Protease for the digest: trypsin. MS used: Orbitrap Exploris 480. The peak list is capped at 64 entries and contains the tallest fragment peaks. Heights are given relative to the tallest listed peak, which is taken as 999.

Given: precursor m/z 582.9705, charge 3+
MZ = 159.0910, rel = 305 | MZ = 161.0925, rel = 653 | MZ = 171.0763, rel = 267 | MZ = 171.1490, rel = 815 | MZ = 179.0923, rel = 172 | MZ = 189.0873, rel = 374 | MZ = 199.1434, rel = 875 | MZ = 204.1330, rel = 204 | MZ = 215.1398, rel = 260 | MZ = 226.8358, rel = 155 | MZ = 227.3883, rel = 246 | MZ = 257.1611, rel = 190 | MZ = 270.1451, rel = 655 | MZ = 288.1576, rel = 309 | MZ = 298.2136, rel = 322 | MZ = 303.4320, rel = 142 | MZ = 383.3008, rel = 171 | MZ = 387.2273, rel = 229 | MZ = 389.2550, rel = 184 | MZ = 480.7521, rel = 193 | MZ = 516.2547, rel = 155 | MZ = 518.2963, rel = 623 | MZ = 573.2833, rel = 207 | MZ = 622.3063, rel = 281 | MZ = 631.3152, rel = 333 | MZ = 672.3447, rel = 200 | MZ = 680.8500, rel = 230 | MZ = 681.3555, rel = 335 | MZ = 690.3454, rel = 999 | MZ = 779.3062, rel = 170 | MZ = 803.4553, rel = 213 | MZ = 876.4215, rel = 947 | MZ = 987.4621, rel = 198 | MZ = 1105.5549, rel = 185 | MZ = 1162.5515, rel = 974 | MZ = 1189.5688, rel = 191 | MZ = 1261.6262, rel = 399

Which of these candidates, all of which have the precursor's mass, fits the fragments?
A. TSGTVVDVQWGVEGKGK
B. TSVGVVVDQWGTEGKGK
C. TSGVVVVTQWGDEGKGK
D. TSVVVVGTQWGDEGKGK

TSVVVVGTQWGDEGKGK (D). Matching b and y ions: 4 for A, 5 for B, 6 for C and 12 for D.

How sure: near certain
Ion assignments: 204.1330 y2 +GK; 389.2550 y4 +GK; 518.2963 y5 +E; 690.3454 y7 +GD; 876.4215 y8 +W; 1162.5515 y11 +GTQ; 1261.6262 y12 +V; 631.3152 y12^2; 680.8500 y13^2 +V; 189.0873 b2 +TS; 288.1576 b3 +V; 387.2273 b4 +V; 987.4621 y9-NH3; 622.3063 y12-H2O^2; 672.3447 y13-NH3^2; 171.0763 b2-H2O; 270.1451 b3-H2O; 161.0925 a2; 171.1490 internal-VV-CO; 199.1434 internal-VV; 298.2136 internal-VVV; 159.0910 immonium W; 681.3555 y13^2 13C